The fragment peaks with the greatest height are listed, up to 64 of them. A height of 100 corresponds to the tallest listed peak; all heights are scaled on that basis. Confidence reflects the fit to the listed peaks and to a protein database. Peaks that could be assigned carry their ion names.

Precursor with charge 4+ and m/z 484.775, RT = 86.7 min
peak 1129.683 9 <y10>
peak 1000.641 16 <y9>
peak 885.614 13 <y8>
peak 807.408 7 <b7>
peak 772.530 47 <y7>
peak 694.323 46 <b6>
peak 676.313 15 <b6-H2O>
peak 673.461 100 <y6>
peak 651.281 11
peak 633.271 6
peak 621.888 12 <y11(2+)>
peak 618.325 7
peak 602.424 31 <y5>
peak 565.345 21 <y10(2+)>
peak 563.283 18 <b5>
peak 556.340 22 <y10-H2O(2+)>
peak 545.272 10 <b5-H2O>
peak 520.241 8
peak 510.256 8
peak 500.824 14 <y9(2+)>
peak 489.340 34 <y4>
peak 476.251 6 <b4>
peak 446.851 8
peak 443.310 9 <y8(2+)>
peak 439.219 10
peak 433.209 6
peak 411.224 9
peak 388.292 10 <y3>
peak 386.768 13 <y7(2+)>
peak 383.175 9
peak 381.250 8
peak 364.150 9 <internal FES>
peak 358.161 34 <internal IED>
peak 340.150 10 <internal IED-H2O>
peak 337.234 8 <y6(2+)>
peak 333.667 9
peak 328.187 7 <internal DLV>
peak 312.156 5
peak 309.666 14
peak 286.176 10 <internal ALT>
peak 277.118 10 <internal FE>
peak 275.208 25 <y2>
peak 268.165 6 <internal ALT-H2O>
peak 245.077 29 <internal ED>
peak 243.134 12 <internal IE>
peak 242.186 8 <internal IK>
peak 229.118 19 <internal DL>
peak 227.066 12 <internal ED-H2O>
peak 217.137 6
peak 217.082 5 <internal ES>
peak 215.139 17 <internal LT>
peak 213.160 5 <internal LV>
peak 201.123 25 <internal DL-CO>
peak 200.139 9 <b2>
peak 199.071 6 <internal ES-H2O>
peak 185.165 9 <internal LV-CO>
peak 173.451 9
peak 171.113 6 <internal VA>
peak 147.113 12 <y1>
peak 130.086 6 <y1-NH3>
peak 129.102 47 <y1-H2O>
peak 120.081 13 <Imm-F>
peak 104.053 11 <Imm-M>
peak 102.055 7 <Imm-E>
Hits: {"AKFESMIEDLVALTIKK": 0.99}
PTMs: none
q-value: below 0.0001
Residues whose order the peaks leave open: A1-K2, F3-E4

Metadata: Species listed for the study: Sulfurospirillum multivorans and Sulfurospirillum cavolei NBRC 109482. Enzymatic digestion was performed using trypsin. Tandem mass spectra were obtained on Orbitrap Fusion by means of HCD fragmentation.